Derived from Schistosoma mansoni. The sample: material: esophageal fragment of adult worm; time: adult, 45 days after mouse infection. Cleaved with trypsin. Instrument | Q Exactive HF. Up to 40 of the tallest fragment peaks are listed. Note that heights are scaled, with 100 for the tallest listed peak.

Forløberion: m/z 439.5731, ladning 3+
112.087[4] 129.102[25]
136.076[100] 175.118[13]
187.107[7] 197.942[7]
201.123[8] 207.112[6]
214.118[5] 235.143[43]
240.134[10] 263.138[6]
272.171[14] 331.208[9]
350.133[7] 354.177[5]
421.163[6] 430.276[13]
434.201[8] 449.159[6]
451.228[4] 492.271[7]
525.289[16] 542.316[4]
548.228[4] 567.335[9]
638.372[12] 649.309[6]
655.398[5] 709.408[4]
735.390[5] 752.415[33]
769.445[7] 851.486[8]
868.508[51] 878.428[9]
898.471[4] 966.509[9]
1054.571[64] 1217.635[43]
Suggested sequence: VYADVNLNRPR [99%]
Modifications: none | Elemental formula: C57H93N19O17 | Monoisotopic mass: 1315.6997 Da | Mass error: -1.7 ppm | Explained intensity: 74% | Bond coverage: 9 of 10 | Species: Schistosoma mansoni
Fragment ions: 175.118 is y1, 272.171 is y2, 542.316 is y4, 655.398 is y5, 769.445 is y6, 868.508 is y7, 492.271 is y8++, 1054.571 is y9, 1217.635 is y10, 263.138 is b2, 525.289 is y4-NH3, 638.372 is y5-NH3, 752.415 is y6-NH3, 851.486 is y7-NH3, 966.509 is y8-NH3, 235.143 is a2, 214.118 is internal-VN, 350.133 is internal-YAD, 112.087 is Imm-R-NH3, 136.076 is Imm-Y